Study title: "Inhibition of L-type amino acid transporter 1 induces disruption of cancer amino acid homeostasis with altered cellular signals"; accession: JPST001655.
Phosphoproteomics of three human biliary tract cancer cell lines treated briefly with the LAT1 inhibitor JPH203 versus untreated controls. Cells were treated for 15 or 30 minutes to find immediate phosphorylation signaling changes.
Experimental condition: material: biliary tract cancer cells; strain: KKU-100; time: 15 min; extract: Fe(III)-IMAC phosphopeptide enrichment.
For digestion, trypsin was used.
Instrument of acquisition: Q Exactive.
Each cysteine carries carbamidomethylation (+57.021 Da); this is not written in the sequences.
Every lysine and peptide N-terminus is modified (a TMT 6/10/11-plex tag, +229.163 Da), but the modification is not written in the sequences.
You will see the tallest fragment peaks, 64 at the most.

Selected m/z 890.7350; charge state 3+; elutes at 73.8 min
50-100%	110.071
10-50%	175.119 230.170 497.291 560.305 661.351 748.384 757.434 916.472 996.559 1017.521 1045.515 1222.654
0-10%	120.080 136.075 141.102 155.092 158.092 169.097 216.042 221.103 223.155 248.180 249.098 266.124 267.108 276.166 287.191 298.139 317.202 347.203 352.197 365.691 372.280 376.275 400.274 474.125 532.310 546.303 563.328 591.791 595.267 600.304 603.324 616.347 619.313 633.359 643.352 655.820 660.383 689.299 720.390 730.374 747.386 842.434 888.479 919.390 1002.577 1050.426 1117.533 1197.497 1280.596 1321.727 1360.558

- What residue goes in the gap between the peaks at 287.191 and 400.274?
  Gap of 113.083 observed, consistent with residue mass 113.084 for leucine or isoleucine (L/I).

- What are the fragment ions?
  y1 +R = 175.12, y2 +T = 276.17, y3 +A = 347.20, y5 +Y[Phospho]V = 689.30, y7 +TE = 919.39, y8 +M = 1050.43, y9 +F = 1197.50, y10 +Y = 1360.56, b1 +G = 287.19, b2 +L = 400.27, b3 +C = 560.31, b4 +T = 661.35, b5 +S = 748.38, b7 +PA = 916.47, b8 +E = 1045.52, b9²⁺ +H = 591.79, b10²⁺ +Q = 655.82, y1-NH3 = 158.09, b5-H2O = 730.37, a2 = 372.28, a3 = 532.31, a4 = 633.36, a5 = 720.39, a7 = 888.48, a8 = 1017.52, internal PA-CO = 141.10, internal PA = 169.10, internal EH-H2O = 249.10, internal HQ = 266.12, internal EH = 267.11, internal PAE = 298.14, internal TEY[Phospho] = 474.13, H immonium = 110.07, F immonium = 120.08, Y immonium = 136.08, Y(ph) immonium = 216.04, intact tag = 230.17

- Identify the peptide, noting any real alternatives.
    GLCTSPAEHQYFMTEY[Phospho]VATR	99%

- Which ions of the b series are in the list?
  b1, b2, b3, b4, b5, b7, b8, b9 and b10.